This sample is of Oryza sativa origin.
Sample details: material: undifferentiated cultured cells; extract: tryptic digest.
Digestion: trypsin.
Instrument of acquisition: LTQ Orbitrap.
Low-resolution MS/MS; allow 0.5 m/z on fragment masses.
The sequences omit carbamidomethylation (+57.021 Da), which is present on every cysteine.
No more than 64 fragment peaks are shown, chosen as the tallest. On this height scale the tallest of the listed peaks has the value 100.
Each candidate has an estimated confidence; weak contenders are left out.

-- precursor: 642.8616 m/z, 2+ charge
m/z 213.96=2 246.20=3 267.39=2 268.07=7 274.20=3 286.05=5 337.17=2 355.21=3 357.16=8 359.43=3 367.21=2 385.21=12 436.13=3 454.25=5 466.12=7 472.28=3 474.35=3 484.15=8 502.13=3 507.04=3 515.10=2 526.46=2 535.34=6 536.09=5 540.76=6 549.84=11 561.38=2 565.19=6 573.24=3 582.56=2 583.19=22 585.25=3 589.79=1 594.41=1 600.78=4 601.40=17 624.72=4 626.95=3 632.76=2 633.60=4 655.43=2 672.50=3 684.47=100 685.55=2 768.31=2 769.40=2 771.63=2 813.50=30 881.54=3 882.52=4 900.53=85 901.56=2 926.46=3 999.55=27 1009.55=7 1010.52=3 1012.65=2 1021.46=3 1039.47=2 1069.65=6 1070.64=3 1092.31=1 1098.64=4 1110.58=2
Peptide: VSVVSEPLDIAR, 99%
Monoisotopic mass: 1283.7085 Da
Mass error: +0.1 ppm
Matched intensity: 69%
Bond coverage: 9 of 11
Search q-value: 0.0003
Source protein: phosphoribosylformylglycinamidine synthase (Os05g0104650, B9FM04)
Location: 733-744
Residues the ladder does not order: V1-S2, P7-L8
Peak annotations:
- y2+, 246.20
- b4+, 385.21
- b5-H2O+, 454.25
- b5+, 472.28
- y4+, 474.35
- y10++, 549.84
- b6-H2O+, 583.19
- b6+, 601.40
- y6+, 684.47
- y6+ iso1, 685.55
- y7+, 813.50
- y8-H2O+, 882.52
- y8+, 900.53
- y8+ iso1, 901.56
- b9+, 926.46
- y9+, 999.55
- b10+, 1039.47
- y10+, 1098.64
- b11+, 1110.58